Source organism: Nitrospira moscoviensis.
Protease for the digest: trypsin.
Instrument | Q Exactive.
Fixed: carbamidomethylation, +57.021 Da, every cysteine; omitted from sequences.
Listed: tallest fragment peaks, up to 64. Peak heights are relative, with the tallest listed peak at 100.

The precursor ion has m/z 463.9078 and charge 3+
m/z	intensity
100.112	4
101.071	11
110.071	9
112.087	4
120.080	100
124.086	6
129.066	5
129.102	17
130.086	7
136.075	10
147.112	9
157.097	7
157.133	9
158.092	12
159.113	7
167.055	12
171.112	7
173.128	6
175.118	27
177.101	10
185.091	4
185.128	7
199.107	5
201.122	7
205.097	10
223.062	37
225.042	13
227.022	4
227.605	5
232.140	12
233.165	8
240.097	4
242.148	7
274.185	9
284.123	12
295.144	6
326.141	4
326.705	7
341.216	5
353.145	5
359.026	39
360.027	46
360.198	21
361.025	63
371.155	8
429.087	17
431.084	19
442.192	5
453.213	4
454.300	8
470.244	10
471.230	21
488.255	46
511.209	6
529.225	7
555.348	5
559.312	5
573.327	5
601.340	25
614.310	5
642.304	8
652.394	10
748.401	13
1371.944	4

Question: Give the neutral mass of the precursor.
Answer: 1388.702 Da. Working: subtract the proton mass 1.00728 from the m/z, then multiply by 3.

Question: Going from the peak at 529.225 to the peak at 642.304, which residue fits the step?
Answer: A gap of 113.079 fits leucine or isoleucine (L/I), residue mass 113.084.

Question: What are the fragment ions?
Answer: 175.12: y1 +R; 232.14: y2 +G; 360.20: y3 +Q; 488.26: y4 +Q; 601.34: y5 +I; 748.40: y6 +F; 185.09: b2 +SP; 371.16: b4 +GE; 529.23: b6 +SA; 642.30: b7 +L; 158.09: y1-NH3; 470.24: y4-H2O; 471.23: y4-NH3; 353.15: b4-H2O; 511.21: b6-H2O; 157.10: a2; 614.31: a7; 284.12: internal PGE; 442.19: internal PGESA; 101.07: Imm-Q; 112.09: Imm-R-NH3; 120.08: Imm-F

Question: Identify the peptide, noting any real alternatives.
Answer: SPGESALFIQQGR
Match confidence: confident

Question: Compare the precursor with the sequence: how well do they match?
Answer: Calculated m/z: 463.9089; error: -2.3 ppm.